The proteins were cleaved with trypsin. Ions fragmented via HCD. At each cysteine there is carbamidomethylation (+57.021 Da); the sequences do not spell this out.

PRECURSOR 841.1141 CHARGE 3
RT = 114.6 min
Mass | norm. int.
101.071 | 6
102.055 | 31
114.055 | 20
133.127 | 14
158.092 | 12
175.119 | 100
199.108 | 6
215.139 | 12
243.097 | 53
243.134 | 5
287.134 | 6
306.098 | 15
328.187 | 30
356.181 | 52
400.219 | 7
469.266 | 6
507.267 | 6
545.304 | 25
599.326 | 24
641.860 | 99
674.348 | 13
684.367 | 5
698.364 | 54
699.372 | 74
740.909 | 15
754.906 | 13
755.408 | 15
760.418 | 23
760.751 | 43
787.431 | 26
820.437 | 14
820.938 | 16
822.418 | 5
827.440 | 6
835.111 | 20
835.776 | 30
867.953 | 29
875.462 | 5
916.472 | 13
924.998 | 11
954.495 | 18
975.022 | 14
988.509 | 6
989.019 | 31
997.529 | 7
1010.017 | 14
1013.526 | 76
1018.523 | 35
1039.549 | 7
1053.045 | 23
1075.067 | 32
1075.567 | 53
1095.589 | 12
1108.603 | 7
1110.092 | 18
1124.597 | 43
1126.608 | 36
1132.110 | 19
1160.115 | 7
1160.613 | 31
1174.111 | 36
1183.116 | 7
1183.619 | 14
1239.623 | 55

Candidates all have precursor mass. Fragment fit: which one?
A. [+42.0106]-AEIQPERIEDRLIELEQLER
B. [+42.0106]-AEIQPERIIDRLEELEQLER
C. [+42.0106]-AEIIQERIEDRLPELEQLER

C ([+42.0106]-AEIIQERIEDRLPELEQLER). b and y ions matched: 12 for A, 12 for B and 23 for C.

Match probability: 99%
Peak assignments: 175.119 y1 | 545.304 y4 | 674.348 y5 | 787.431 y6 | 916.472 y7 | 1013.526 y8 | 507.267 y8 2+ | 1126.608 y9 | 641.860 y10 2+ | 699.372 y11 2+ | 820.437 y13 2+ | 760.418 y18 3+ | 114.055 b1 | 243.097 b2 | 356.181 b3 | 469.266 b4 | 1124.597 b9 | 1239.623 b10 | 698.364 b11 2+ | 754.906 b12 2+ | 867.953 b14 2+ | 989.019 b16 2+ | 1053.045 b17 2+ | 1174.111 b19 2+ | 158.092 y1-NH3 | 287.134 y2-NH3 | 400.219 y3-NH3 | 1108.603 y9-H2O | 954.495 y15-NH3 2+ | 1018.523 y16-NH3 2+ | 1075.067 y17-NH3 2+ | 328.187 a3 | 835.111 prec-H2O 3+ | 215.139 EI-CO internal | 243.134 EI internal | 101.071 imm(Q) | 102.055 imm(E) | 755.408 b12 2+ isotope | 760.751 y18 3+ isotope | 820.938 y13 2+ isotope | 1075.567 y17-NH3 2+ isotope